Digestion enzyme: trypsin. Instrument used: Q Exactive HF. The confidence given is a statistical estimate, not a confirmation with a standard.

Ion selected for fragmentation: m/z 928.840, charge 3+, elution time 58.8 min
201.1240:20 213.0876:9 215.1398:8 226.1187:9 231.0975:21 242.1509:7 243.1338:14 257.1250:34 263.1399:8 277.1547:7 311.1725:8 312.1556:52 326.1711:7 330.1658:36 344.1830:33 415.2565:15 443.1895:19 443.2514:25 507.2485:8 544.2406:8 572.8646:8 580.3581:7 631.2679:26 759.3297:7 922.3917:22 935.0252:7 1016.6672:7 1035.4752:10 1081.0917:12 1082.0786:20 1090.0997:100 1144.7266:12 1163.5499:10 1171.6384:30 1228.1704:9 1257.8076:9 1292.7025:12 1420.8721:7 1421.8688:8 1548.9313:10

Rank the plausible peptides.
VTELYPNVLRPLLIQIYQSTGETH
Confidence in the match: 99%

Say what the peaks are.
mz,ion
1090.0997,y19++
312.1556,b3-H2O
330.1658,b3
257.1250,y2
344.1830,int(TEL)
631.2679,y6
443.2514,b4
922.3917,y8
231.0975,int(TE)
201.1240,b2
443.1895,y4
415.2565,a4
243.1338,int(EL)
1292.7025,y22++
1081.0917,y19-H2O++
1035.4752,y9
1163.5499,y10
213.0876,int(TE-H2O)
1228.1704,y21++
215.1398,int(EL-CO)
311.1725,int(PNV)
507.2485,int(TELY)
544.2406,y5
580.3581,int(PNVLR)
759.3297,y7
935.0252,y16++
277.1547,int(LY)
242.1509,int(IQ)
326.1711,int(TEL-H2O)

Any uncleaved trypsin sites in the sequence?
None present.

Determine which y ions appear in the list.
y2, y4, y5, y6, y7, y8, y9, y10, y16, y19, y21 and y22.

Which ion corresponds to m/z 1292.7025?
At m/z 1292.7025: y22++, corresponding to the last 22 residues (ELYPNVLRPLLIQIYQSTGETH), charge 2+.

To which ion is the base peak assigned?
You are looking at y19++ at m/z 1090.0997, which corresponds to the last 19 residues (PNVLRPLLIQIYQSTGETH), charge 2+.